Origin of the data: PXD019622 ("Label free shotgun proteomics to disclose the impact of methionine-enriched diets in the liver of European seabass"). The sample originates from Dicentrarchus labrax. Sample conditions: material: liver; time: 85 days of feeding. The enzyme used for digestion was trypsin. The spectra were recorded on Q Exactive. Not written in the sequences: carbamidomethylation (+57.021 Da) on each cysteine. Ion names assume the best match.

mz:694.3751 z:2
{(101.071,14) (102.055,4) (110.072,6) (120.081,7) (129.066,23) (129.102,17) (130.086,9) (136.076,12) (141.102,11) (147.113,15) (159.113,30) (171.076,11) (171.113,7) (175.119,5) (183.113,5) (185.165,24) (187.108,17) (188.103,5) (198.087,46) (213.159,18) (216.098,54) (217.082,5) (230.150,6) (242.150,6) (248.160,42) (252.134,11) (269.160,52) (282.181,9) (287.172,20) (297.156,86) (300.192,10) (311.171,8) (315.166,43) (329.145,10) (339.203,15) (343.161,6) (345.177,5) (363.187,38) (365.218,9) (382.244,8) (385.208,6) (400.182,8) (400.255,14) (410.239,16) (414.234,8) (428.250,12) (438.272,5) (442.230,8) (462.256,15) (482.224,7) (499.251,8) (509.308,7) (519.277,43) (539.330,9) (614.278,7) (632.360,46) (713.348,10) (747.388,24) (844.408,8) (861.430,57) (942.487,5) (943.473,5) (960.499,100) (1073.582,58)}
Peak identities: 960.499 -> y(9) | 297.156 -> b(4)-H2O | 1073.582 -> y(10) | 861.430 -> y(8) | 216.098 -> b(3) | 198.087 -> b(3)-H2O | 632.360 -> y(6) | 315.166 -> b(4) | 519.277 -> y(5) | 248.160 -> y(2) | 363.187 -> y(3) | 159.113 -> int SV-CO | 185.165 -> int VI-CO | 747.388 -> y(7) | 129.066 -> b(2) | 287.172 -> a(4) | 213.159 -> int VI | 187.108 -> int SV | 129.102 -> y(1)-H2O | 410.239 -> b(5)-H2O | 147.113 -> y(1) | 462.256 -> y(4) | 400.255 -> a(5) | 101.071 -> a(2) | 428.250 -> b(5) | 300.192 -> int SVI | 329.145 -> int VND | 130.086 -> y(1)-NH3 | 282.181 -> int SVI-H2O | 844.408 -> y(8)-NH3 | 442.230 -> int IVND | 400.182 -> int NDLG | 171.113 -> int LG | 509.308 -> b(6)-H2O | 343.161 -> int NDL | 385.208 -> int DLGV | 230.150 -> y(2)-H2O | 943.473 -> y(9)-NH3 | 217.082 -> int DT | 942.487 -> y(9)-H2O | 345.177 -> y(3)-H2O | 188.103 -> a(3)
Putative IDs:
  GASVIVNDLGVDTK, confident, 99%
Elemental formula: C59H102N16O22
Explained intensity: 82%
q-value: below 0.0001
Order not shown by the fragments: G1-A2